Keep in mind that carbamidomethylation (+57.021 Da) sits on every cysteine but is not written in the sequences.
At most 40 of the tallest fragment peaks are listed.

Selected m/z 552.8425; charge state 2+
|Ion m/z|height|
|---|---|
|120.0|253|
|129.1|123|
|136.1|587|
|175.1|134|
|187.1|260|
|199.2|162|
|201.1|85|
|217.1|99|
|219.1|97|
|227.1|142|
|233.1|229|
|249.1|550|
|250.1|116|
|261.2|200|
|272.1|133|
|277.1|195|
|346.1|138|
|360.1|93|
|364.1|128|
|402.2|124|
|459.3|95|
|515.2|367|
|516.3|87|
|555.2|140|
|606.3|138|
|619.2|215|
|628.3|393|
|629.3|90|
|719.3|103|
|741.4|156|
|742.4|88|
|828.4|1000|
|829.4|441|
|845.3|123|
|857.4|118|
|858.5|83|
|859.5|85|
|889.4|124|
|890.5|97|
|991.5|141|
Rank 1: LYSLILNLR
Match confidence: very high, 99%
Calculated mass: 1103.6703 Da | Precursor mass error: +0.2 ppm | Intensity explained: 59% | Cleavages seen: 7 of 8 | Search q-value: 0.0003 | Organism: Drosophila melanogaster | Precursor neutral mass: 1103.670 Da | Order taken from the database: N7-L8
Fragment annotation: y1 175.1, y3 402.2, y4 515.2, y5 628.3, y6 741.4, y7 828.4, y8 991.5, b2 277.1, b3 364.1, b3-H2O 346.1, b4-H2O 459.3, a2 249.1, Imm-Y 136.1, y4 M+1 516.3, y5 M+1 629.3, y6 M+1 742.4, y7 M+1 829.4

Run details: Organisms in this study: Drosophila melanogaster and Homo sapiens. Experimental condition: strain: S2. Protein cleavage by trypsin. The peptides were measured on Orbitrap Fusion. Fragment tolerance: 0.5 m/z.